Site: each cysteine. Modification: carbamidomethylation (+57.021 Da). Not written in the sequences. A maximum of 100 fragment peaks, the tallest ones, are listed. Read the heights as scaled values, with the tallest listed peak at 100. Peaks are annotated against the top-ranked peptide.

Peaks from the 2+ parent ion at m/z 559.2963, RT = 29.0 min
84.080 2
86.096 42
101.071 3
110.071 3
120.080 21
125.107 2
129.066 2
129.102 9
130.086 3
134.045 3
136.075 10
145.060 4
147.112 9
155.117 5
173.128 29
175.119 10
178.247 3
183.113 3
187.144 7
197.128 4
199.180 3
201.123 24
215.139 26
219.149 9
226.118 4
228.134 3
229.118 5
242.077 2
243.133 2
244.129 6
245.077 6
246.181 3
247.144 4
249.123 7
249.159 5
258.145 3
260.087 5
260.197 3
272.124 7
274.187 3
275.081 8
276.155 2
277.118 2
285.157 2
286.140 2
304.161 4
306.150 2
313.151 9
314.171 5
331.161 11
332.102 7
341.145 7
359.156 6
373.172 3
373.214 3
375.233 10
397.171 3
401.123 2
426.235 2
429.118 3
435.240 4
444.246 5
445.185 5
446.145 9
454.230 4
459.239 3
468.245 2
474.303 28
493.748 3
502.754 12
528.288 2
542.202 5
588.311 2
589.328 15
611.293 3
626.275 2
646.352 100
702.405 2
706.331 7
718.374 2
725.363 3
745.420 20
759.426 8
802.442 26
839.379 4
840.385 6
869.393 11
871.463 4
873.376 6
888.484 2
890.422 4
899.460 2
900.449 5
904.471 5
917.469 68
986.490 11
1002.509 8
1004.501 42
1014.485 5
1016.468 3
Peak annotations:
175.119 y1 +R
274.187 y2 +V
375.233 y3 +T
474.303 y4 +V
589.328 y5 +D
646.352 y6 +G
745.420 y7 +V
373.214 y7++
802.442 y8 +G
917.469 y9 +N[+0.9840]
459.239 y9++
1004.501 y10 +S
502.754 y10++
201.123 b2 +LS
373.172 b4 +N[+0.9840]G
899.460 y9-H2O
900.449 y9-NH3
986.490 y10-H2O
493.748 y10-H2O++
183.113 b2-H2O
454.230 b5-H2O
626.275 b7-H2O
173.128 a2
242.077 SN[+0.9840]G-H2O internal
260.087 SN[+0.9840]G internal
272.124 N[+0.9840]GV internal
359.156 SN[+0.9840]GV internal
86.096 imm(L/I)
Interpretation: LSN[+0.9840]GVGDVTVR
Match probability: 0.99
Modified residues: deamidation on N3
Explained intensity: 57%
Cleavages seen: 10 of 10
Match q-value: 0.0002
Residues whose order the peaks leave open: none

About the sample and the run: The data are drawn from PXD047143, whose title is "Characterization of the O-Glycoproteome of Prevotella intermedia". Source species: Prevotella intermedia ATCC 25611 = DSM 20706. Sample details: strain: ATCC 25611. Peptides were produced with trypsin as the protease. MS used: Orbitrap Fusion Lumos.